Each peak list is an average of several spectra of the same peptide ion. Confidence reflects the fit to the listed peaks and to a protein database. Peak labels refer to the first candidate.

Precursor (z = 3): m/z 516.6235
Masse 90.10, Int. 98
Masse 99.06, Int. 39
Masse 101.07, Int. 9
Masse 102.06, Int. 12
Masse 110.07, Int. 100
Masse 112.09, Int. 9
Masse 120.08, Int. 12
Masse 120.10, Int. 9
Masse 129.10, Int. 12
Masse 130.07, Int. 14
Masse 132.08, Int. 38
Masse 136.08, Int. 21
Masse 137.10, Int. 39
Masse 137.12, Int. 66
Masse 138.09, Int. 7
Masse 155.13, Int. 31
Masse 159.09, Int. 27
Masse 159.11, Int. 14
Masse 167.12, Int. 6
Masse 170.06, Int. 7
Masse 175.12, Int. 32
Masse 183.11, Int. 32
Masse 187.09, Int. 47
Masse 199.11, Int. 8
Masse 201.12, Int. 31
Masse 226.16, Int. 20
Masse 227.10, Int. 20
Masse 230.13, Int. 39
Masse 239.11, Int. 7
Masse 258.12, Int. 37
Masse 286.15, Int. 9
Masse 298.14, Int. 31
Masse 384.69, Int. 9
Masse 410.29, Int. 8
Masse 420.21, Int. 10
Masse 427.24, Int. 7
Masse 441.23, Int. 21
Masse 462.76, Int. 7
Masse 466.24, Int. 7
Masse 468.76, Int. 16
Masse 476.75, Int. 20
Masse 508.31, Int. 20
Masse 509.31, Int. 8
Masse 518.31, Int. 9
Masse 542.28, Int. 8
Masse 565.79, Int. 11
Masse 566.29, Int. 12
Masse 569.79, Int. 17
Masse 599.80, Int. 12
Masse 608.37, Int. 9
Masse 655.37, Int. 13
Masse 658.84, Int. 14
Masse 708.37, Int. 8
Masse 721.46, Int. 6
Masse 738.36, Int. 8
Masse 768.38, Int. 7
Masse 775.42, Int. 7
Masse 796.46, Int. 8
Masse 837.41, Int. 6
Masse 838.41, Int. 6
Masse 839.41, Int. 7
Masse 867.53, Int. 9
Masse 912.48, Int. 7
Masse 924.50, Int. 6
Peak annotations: y1 +K[+8.0142] 155.13; y2 +A 226.16; y4 +AL 410.29; b2 +AW 258.12; b6 775.42; b7 +H 912.48; b9++ +PE 569.79; y1-H2O 137.12; a2 230.13; internal PEA 298.14; internal HR[+10.0083]H 441.23; internal LTHR[+10.0083] 518.31; internal THR[+10.0083]H 542.28; E immonium 102.06; H immonium 110.07; W immonium 159.09
Suggested sequence: AWLTHR[+10.0083]HPEALAK[+8.0142]
Confidence in the match: high, 99%
Mods: a heavy SILAC label on R6 and a heavy SILAC label on K13 | Calculated monoisotopic mass: 1546.8487 Da | Intensity explained: 36% | Source protein: Catalase-peroxidase (katG, P13029) | Position in protein: 202-214 | Residues the ladder does not order: A1-W2, L3-R6, P8-E9, A10-L11

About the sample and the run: Species sampled: Escherichia coli. Frag. method: HCD.